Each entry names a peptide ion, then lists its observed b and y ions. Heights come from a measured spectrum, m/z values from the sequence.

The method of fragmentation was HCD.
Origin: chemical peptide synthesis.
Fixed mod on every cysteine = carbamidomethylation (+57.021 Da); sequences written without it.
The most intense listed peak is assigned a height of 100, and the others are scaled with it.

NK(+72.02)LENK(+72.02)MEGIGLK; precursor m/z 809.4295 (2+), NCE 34
147.11 21 y1
260.20 4 y2
315.17 100 b2
317.22 27 y3
374.21 2 y7++
428.25 24 b3
430.30 6 y4
487.32 25 y5
557.29 8 b4
616.37 20 y6
747.41 23 y7
752.41 2 y12++
871.45 6 b6
947.52 17 y8
1061.57 25 y9
1190.61 45 y10
1303.69 49 y11

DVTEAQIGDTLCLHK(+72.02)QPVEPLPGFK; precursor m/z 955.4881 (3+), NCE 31
147.11 36 y1
215.10 47 b2
294.18 16 y2
316.15 14 b3
351.20 6 y3
445.19 9 b4
448.26 100 y4
516.23 28 b5
556.31 21 y10++
644.29 14 b6
656.37 2 y11++
658.39 30 y6
724.90 2 y12++
757.37 8 b7
777.37 7 b14++
886.50 1 y8
983.56 34 y9
989.98 3 b17++
1054.55 5 y18++
1111.09 1 y19++
1111.61 18 y10
1175.12 1 y20++
1275.16 3 y22++
1311.73 13 y11
1448.79 9 y12
1553.73 3 b14
1561.87 2 y13

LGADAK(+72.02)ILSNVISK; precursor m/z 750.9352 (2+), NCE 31
147.11 100 y1
171.11 52 b2
234.14 37 y2
242.15 26 b3
347.23 39 y3
357.18 46 b4
428.21 21 b5
446.30 7 y4
471.27 14 b9++
528.29 3 b10++
628.33 42 b6
634.37 17 b12++
647.37 56 y6
694.39 5 y13++
741.41 18 b7
760.46 39 y7
873.54 62 y8
1073.66 7 y9
1144.69 27 y10
1354.76 10 b13

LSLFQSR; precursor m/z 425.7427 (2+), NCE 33
175.12 39 y1
201.12 23 b2
262.15 14 y2
390.21 31 y3
537.28 100 y4
650.36 76 y5
737.39 100 y6

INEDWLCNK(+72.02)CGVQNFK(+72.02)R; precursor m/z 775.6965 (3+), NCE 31
175.12 91 y1
228.13 53 b2
357.18 13 b3
375.24 24 y2
382.71 3 y5++
472.20 14 b4
522.30 20 y3
636.35 51 y4
658.28 31 b5
697.85 6 y10++
764.40 100 y5
771.37 18 b6
781.34 1 b12++
863.47 11 y6
920.49 61 y7
931.40 6 b7
975.93 11 b15++
984.96 2 y14++
1049.48 3 y15++
1080.53 12 y8

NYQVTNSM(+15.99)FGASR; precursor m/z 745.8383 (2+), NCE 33
175.12 27 y1
262.15 20 y2
278.11 33 b2
333.19 9 y3
390.21 25 y4
406.17 100 b3
443.20 7 y8++
505.24 6 b4
537.28 20 y5
684.31 15 y6
771.35 29 y7
885.39 31 y8
986.44 100 y9
1085.50 62 y10
1213.56 33 y11